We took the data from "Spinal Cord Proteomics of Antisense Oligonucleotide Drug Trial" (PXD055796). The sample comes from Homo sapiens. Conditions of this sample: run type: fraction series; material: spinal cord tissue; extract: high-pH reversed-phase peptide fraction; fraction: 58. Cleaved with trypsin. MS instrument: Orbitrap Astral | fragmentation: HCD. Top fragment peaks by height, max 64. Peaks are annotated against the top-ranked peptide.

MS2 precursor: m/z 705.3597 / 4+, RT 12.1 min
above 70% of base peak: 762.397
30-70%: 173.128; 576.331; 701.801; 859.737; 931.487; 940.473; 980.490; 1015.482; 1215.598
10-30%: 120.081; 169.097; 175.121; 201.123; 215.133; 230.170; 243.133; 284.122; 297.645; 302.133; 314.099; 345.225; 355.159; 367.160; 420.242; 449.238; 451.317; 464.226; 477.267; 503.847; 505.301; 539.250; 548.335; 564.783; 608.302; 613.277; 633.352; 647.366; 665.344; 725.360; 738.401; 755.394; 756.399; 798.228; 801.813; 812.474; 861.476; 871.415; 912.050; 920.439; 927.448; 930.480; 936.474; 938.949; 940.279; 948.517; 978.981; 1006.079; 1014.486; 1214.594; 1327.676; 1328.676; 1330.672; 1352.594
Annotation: y1 = 175.121; int. DVS-H2O = 284.122; int. DVS = 302.133; y3 = 345.225; b1 = 420.242; y8^2 = 464.226; b2 = 477.267; a3 = 548.335; b3 = 576.331; b4 = 647.366; y6 = 755.394; b5 = 762.397; b6 = 861.476; y8 = 927.448; b7-H2O = 930.480; y9 = 1014.486; y11 = 1214.594; y12 = 1327.676; y12 iso1 = 1328.676
Rank 1: [+304.2071]-DGVADVSIEDSVISLSGDHC[+57.0215]IIGR (99%)
Modifications: a TMTpro tag on the N-terminus and carbamidomethylation on C20
Elemental formula: C112[13C]7H197N31[15N]2O43S
Monoisotopic mass: 2817.4139 Da
Share of listed intensity explained: 33%
Backbone bonds with an ion: 13 of 23
Organism: Homo sapiens